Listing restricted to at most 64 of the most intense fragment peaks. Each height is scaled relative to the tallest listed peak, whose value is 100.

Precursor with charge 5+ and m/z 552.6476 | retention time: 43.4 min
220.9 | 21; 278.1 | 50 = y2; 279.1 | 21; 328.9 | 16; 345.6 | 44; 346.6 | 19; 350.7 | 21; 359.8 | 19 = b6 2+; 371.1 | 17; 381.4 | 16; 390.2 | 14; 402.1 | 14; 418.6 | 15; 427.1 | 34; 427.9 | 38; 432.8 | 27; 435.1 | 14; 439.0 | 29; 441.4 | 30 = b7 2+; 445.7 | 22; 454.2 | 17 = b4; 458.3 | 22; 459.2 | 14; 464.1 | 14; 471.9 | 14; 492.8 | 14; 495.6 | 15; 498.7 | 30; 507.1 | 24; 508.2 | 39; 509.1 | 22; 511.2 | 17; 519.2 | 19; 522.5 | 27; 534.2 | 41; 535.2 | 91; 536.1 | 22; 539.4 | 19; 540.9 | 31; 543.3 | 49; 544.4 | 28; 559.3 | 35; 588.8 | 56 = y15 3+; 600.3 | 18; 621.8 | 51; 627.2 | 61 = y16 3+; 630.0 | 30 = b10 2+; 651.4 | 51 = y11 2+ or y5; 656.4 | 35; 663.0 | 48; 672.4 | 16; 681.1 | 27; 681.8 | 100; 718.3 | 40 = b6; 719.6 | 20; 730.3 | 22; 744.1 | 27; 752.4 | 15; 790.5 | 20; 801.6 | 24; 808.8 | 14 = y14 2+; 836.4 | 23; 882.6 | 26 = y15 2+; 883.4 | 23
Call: LPKDTYYDFDAEAADHKQEEDMK - 0.90
Mods: none; Formula: C120H175N29O44S; Monoisotopic mass: 2758.2068 Da; Error: -1.9 ppm; Intensity explained: 22%; Bond coverage: 7 of 22; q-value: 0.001; Measured neutral mass: 2758.202 Da

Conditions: Species of origin: Homo sapiens. Sample details: strain: HEK293T; material: nucleosome/chromatin fraction; extract: affinity purification. The digestion used trypsin. Fragment tolerance: 0.5 m/z.